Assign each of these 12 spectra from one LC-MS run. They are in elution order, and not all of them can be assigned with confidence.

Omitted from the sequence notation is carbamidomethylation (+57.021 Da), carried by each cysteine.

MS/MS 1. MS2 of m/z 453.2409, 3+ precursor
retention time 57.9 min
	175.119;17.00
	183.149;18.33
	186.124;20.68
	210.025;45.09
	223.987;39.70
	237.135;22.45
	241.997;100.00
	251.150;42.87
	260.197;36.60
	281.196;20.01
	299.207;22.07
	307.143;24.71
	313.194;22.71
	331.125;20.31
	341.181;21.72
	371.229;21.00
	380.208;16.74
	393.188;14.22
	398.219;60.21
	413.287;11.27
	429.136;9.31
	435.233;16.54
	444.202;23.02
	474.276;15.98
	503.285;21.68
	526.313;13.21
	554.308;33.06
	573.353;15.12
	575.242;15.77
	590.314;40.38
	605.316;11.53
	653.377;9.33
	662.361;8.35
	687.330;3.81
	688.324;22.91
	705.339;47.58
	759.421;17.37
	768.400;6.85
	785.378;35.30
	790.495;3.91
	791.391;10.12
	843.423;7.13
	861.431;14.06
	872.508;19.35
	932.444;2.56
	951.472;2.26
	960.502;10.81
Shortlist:
* FLHVGVDSNELK [99%]
Elemental formula: C61H96N16O19 | Mass error: -2.1 ppm | Backbone bonds with an ion: 7 of 11 | Peptide ends: one end was not made by the enzyme
Peaks accounted for: 260.20: y2; 331.13: internal SNE; 371.23: y3-H2O; 380.21: b3-H2O; 398.22: b3; 503.29: y4; 526.31: a5; 554.31: b5; 590.31: y5; 653.38: b6; 687.33: y6-H2O; 705.34: y6; 768.40: b7; 843.42: y8-H2O; 861.43: y8; 951.47: b9-H2O; 960.50: y9

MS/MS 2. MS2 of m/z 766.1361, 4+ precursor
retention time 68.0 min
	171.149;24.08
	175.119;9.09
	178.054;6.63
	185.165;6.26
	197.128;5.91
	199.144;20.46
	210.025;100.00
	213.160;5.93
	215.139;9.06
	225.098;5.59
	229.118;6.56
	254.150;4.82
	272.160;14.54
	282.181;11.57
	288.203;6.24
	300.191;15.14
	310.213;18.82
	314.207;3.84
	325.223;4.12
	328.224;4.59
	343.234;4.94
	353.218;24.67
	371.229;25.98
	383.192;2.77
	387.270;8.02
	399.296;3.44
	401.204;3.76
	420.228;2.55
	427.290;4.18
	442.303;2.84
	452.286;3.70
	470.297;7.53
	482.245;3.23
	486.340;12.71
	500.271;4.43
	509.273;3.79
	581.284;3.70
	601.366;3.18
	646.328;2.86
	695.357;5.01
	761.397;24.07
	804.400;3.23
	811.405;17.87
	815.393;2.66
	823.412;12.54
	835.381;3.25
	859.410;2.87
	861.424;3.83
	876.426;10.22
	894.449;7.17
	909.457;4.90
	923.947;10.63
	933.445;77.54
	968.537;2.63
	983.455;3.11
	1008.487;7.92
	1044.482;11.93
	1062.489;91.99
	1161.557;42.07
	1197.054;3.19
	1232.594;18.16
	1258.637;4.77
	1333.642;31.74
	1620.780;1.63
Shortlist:
* LTLVLQTDDTNPEPHQHLGFSAHYQAK as its M+1 isotope [90%]
Elemental formula: C136H206N38O43 | Backbone bonds with an ion: 11 of 26
Peaks accounted for: 197.13: b2-H2O; 215.14: b2; 310.21: b3-H2O; 314.21: internal TLV; 328.22: b3; 399.30: a4; 427.29: b4; 509.27: y4; 646.33: y5; 761.40: precursor-H2O++++; 804.40: y7; 923.95: y16++; 933.45: y8-H2O; 1008.49: y9; 1197.05: y21++; 1258.64: y11; 1620.78: y14

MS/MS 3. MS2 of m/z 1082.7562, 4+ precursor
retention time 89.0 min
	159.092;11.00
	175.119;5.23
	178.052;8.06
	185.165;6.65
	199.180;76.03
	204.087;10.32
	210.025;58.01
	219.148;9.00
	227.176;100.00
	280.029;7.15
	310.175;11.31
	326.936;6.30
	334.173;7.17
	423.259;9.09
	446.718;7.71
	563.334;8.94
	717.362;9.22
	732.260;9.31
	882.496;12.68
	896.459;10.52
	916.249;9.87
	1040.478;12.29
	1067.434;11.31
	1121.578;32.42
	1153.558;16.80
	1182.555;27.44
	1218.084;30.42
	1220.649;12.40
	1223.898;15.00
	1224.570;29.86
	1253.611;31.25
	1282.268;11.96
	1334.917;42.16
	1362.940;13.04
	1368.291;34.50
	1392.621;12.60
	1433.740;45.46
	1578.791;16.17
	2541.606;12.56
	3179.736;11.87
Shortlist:
* LLVCGDGGGREYNWNMAAANVACHDKN[+0.9840]SLGAEEASSVLYK [70%]
* LLVCGDGGGREYNWNMAAAN[+0.9840]VACHDKNSLGAEEASSVLYK [5%]
* none of these [25%]
Peaks accounted for under the best match: 159.09: W immonium; 199.18: a2; 227.18: b2; 310.18: y2; 423.26: y3; 896.46: y8; 1040.48: y19++; 1153.56: y11; 1182.56: y22++; 1218.08: y23++; 1253.61: y24++; 1334.92: y37+++; 1578.79: y15-H2O

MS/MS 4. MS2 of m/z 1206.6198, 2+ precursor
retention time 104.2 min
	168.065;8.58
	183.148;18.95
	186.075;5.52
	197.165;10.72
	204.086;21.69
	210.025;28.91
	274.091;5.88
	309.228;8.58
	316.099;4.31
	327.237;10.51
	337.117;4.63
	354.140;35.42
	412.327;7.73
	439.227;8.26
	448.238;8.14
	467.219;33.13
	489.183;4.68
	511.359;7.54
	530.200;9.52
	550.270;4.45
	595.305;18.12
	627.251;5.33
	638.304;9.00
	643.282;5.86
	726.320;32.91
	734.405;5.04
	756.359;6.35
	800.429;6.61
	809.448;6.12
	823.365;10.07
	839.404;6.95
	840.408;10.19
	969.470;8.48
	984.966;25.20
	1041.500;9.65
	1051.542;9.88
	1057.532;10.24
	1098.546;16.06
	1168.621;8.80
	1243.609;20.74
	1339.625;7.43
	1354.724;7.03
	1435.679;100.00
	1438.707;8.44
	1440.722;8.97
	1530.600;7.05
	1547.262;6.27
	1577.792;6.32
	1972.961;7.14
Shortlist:
* KVVIACEQEWPVHYGGDIIVV as its M+1 isotope [90%]
Elemental formula: C111H171N27O31S | Backbone bonds with an ion: 7 of 20 | From protein: Ribonuclease-like 3 (LOC106604501, A0A1S3RS25) | Residues: 127-147 | Organism: Salmo salar
Peaks accounted for: 309.23: b3-H2O; 327.24: b3; 511.36: b5; 800.43: b7; 984.97: b17++; 1041.50: b18++; 1057.53: b9; 1168.62: y11; 1243.61: b10; 1354.72: y12

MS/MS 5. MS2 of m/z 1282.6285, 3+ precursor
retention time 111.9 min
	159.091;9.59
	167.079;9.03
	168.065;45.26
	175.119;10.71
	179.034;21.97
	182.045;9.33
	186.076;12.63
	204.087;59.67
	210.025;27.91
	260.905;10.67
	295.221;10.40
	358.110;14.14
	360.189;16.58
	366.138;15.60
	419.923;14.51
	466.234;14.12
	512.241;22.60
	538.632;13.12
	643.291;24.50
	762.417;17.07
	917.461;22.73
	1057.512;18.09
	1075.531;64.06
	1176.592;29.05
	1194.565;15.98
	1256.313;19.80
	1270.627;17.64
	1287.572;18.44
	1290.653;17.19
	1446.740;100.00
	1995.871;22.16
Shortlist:
* ATTTHMLESWESAAHLDNKFDGLLTPSEQSLTWK as its M+1 isotope [55%]
* none of these [45%]
Peaks accounted for: 159.09: W immonium; 512.24: b5; 643.29: b6; 762.42: y6; 1057.51: y9-H2O; 1075.53: y9; 1176.59: y10; 1270.63: y23-H2O++; 1287.57: b11; 1995.87: b18

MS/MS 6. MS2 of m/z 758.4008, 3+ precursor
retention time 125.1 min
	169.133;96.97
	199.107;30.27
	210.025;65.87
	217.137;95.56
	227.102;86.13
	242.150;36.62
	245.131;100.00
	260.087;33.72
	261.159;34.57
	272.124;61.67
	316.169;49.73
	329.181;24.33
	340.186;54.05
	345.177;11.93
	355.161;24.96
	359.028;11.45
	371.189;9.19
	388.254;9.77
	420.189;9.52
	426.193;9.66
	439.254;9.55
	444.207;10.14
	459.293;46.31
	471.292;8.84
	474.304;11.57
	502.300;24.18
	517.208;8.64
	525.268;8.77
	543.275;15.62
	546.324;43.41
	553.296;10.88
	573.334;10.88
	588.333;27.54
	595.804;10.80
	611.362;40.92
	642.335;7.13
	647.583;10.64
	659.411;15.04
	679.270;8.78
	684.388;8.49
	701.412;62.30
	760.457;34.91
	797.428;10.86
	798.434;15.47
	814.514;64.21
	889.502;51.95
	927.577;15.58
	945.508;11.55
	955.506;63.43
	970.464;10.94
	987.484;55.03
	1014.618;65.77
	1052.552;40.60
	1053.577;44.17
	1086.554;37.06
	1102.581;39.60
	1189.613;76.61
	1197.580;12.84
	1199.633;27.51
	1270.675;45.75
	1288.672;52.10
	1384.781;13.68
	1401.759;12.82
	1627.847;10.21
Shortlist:
* SDGLAVVGVFLQVGNENANLQK as its M+1 isotope [85%]
* none of these [15%]
Elemental formula: C99H162N28O33 | Backbone bonds with an ion: 11 of 21 | From protein: Carbonic anhydrase (LOC106590208, A0A1S3Q8Z2) | Residues: 137-158 | Organism: Salmo salar
Peaks accounted for: 260.09: b3; 355.16: b4-H2O; 388.25: y3; 426.19: b5-H2O; 444.21: b5; 502.30: y4; 525.27: b6-H2O; 543.28: b6; 573.33: y5; 642.34: b7; 798.43: b9; 945.51: b10; 970.46: y9-NH3; 987.48: y9; 1086.55: y10; 1197.58: y11-NH3

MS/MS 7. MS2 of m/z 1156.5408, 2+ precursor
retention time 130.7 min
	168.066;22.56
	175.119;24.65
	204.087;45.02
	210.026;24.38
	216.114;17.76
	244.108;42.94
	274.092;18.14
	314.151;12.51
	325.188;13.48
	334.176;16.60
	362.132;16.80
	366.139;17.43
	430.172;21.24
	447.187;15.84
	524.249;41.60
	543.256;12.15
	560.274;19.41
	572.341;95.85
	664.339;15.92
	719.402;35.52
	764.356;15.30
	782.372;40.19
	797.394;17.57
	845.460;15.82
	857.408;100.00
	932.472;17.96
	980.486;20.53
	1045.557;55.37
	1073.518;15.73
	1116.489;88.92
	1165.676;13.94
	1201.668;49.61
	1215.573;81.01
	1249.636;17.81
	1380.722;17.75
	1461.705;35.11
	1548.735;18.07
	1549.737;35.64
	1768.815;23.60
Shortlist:
* GWADIGYSFVVGSDGYIYEGR as its M+1 isotope [99%]
Elemental formula: C107H147N25O33 | Backbone bonds with an ion: 10 of 20 | From protein: N-acetylmuramoyl-L-alanine amidase (LOC106564993, A0A1S3L7S4) | Residues: 368-388 | Organism: Salmo salar
Peaks accounted for: 175.12: y1; 216.11: a2; 244.11: b2; 334.18: internal IGY; 430.17: b4; 524.25: y4; 543.26: b5; 857.41: y7; 1116.49: y10; 1215.57: y11; 1461.71: y13; 1548.74: y14; 1549.74: y14 M+1; 1768.82: y16

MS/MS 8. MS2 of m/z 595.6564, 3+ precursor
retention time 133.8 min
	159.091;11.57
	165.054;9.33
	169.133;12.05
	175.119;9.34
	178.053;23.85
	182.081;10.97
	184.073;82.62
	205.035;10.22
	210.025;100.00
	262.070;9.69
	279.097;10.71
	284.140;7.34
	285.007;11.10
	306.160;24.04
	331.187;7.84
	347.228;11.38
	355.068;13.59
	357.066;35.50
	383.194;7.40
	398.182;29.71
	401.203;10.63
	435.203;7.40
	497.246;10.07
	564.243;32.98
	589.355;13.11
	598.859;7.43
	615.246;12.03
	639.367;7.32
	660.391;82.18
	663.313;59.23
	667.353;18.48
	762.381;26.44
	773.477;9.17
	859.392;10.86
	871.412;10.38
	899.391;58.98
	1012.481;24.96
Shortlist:
* [+27.9949]-SQFHSLGNLIAELSLK [30%]
* none of these [70%]
Peaks accounted for: 347.23: y3; 401.20: internal AELS; 589.36: y5; 615.25: b5; 660.39: y6; 773.48: y7; 899.39: b8; 1012.48: b9

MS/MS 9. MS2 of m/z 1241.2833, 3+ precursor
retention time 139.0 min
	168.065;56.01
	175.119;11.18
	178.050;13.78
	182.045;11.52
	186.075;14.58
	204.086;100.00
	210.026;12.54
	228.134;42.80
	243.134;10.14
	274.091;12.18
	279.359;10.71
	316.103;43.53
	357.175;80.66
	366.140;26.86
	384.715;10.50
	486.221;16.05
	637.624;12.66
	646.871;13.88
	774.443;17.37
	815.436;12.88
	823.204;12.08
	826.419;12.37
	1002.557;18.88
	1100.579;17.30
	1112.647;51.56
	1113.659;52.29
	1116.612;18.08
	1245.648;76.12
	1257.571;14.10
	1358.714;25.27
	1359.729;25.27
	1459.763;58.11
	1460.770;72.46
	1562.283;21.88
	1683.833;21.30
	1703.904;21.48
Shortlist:
* INELEGNSEGSDDSKIVVMMITLENEVTELQKR as its M+1 isotope [80%]
* INELEGN[+0.9840]SEGSDDSKIVVMMITLENEVTELQKR [10%]
From protein: Leucine-rich repeat-containing protein DDB_G0290503 isoform X1 (LOC106569441, A0ABM3CUI0) | Residues: 257-289 | Organism: Salmo salar
Peaks accounted for under the best match: 175.12: y1; 228.13: b2; 357.18: b3; 486.22: internal NELE; 774.44: y6; 1002.56: y8; 1116.61: y9; 1245.65: y10; 1358.71: y11; 1459.76: y12; 1460.77: y12 M+1; 1703.90: y14

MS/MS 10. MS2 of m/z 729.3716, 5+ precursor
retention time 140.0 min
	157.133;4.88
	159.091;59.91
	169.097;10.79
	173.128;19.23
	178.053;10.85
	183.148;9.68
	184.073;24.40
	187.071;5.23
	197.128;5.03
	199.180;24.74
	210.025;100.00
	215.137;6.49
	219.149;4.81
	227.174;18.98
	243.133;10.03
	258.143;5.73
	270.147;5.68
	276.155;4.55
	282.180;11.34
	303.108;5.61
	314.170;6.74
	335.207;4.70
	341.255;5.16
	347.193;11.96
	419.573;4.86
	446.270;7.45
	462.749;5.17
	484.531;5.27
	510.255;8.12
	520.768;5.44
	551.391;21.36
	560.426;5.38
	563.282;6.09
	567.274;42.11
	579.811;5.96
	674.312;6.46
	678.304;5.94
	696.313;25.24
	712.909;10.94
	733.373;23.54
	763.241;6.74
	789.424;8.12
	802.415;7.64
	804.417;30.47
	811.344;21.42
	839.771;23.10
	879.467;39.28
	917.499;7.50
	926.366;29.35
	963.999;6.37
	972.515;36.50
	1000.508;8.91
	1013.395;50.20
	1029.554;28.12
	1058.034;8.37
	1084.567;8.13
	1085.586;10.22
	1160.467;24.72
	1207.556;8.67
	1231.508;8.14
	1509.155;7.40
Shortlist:
* LVKPLPADKFN[+0.9840]TVFGEWILIEAFSDDEGYAEK [90%]
Elemental formula: C171H252N36O52 | Mass error: +1.0 ppm | Backbone bonds with an ion: 16 of 31 | From protein: Saxitoxin and tetrodotoxin-binding protein 1 (LOC106611802, A0A1S3SU51) | Residues: 37-68 | Organism: Salmo salar
Peaks accounted for: 159.09: W immonium; 169.10: internal PA; 187.07: internal AD; 199.18: internal IL-CO; 215.14: internal IE-CO; 227.17: internal IL; 243.13: internal IE; 258.14: y2-H2O; 276.16: y2; 282.18: internal LPA; 314.17: internal IEA; 341.26: b3; 347.19: y3; 510.26: y4; 551.39: b5; 567.27: y5; 674.31: internal PADKFN[+0.9840]; 678.30: y6-H2O; 696.31: y6; 712.91: b13++; 811.34: y7; 879.47: b16++; 926.37: y8; 964.00: b17-NH3++; 972.52: b17++; 1013.40: y9; 1085.59: b19++; 1160.47: y10; 1231.51: y11

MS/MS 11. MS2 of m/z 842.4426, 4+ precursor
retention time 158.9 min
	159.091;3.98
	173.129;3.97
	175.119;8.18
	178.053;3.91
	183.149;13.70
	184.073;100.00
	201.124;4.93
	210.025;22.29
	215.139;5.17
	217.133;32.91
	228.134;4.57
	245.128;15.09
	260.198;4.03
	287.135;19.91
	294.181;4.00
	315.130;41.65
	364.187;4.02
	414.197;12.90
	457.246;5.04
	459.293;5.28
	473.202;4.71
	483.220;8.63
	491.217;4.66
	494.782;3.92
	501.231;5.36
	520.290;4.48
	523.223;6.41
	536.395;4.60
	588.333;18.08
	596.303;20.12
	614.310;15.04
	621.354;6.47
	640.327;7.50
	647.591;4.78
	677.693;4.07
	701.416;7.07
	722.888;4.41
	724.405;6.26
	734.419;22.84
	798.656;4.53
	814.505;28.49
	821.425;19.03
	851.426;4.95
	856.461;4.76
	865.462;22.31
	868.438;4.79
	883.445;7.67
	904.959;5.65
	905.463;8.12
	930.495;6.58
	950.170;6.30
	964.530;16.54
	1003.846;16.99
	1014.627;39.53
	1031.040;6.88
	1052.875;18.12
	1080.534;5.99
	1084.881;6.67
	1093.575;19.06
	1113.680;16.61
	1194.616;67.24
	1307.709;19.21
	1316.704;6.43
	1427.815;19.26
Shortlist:
* IPFYDQYGVIRDVIQNHLTEVMTLLTMR as its M+1 isotope [85%]
* none of these [15%]
Elemental formula: C152H241N39O43S2 | Backbone bonds with an ion: 10 of 27 | From protein: GDH/6PGL endoplasmic bifunctional protein (LOC106582765, A0A1S3P282) | Residues: 259-286 | Organism: Salmo salar
Peaks accounted for: 175.12: y1; 183.15: a2; 520.29: y4; 722.89: y12++; 734.42: y6; 865.46: y7; 964.53: y8; 1084.88: y27+++; 1093.58: y9; 1194.62: y10; 1307.71: y11

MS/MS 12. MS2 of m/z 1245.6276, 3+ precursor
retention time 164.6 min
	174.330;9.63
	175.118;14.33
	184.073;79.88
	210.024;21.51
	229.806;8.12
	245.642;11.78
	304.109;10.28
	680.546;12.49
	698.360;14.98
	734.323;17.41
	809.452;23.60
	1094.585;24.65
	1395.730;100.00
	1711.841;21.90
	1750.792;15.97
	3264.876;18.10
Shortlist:
* TDSLEVEMTSYVLLALLSGPSMPGFGLDYSTAIVR as its M+2 isotope [60%]
* none of these [40%]
Peaks accounted for: 175.12: y1; 304.11: b3; 698.36: y13++; 809.45: y7; 1094.59: y10; 1395.73: y13

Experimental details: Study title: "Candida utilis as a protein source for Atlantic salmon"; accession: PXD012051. The analysed material came from Salmo salar. Recorded for this sample: material: blood plasma. Protein cleavage by trypsin. Note that the instrument was Q Exactive.